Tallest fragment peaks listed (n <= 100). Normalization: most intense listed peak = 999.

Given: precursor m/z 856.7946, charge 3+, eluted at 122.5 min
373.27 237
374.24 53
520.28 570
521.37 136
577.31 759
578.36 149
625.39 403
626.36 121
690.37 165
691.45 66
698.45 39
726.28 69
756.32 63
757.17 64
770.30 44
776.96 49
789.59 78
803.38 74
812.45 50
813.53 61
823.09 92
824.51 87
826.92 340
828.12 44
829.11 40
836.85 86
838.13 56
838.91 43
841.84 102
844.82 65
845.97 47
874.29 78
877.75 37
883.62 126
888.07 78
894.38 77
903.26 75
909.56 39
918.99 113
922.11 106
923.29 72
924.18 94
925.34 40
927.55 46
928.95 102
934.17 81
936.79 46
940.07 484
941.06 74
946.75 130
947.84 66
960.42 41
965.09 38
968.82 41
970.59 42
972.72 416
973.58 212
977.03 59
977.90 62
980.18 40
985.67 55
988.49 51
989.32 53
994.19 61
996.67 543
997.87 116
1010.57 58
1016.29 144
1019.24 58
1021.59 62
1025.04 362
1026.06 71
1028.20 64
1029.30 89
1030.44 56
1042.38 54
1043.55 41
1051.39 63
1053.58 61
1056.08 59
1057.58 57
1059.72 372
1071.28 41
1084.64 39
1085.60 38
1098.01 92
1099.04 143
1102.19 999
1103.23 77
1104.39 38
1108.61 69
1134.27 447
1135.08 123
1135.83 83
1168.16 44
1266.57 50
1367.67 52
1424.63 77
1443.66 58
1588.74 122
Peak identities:
  577.31 y5
  520.28 y4
  996.67 b19++
  940.07 b18++
  1134.27 y21++
  972.72 y18++
  625.39 b6
  1025.04 b20++
  826.92 b16++
  373.27 y3
  973.58 y9
  690.37 y6
  578.36 y5 isotope
  1016.29 b20-H2O++
  1099.04 b21++
  521.37 y4 isotope
  883.62 b17++
  626.36 b6 isotope
  922.11 y17++
  1029.30 y19++
  803.38 y7
  691.45 y6 isotope
  374.24 y3 isotope
  698.45 a7
Suggested sequence: SDVPIITPNELTEADGLLLGFPTR
P(correct): 99%
Calculated monoisotopic mass: 2567.3483 Da
Precursor mass error: +5.3 ppm
Matched intensity: 50%
From protein: NAD(P)H dehydrogenase (quinone) (KIW84_072770, A0A9D4VPG2)
Taxon: Pisum sativum
Measured neutral mass: 2567.362 Da
Order taken from the database: S1-V3, P4-I5, P8-D15, P22-R24

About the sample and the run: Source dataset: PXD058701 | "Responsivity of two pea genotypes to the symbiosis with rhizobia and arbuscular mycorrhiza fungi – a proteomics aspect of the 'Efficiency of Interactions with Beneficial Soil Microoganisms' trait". The analysed material came from Lathyrus oleraceus. Recorded for this sample: strain: k-3358 (low responsive); material: root; treatment: non-inoculated control; time: 4 weeks growth; medium: non-sterile soil. Protein digestion was performed with trypsin. Instrument used: LTQ Orbitrap. Fragmentation used: CID. Fragment m/z values are accurate only to about 0.5.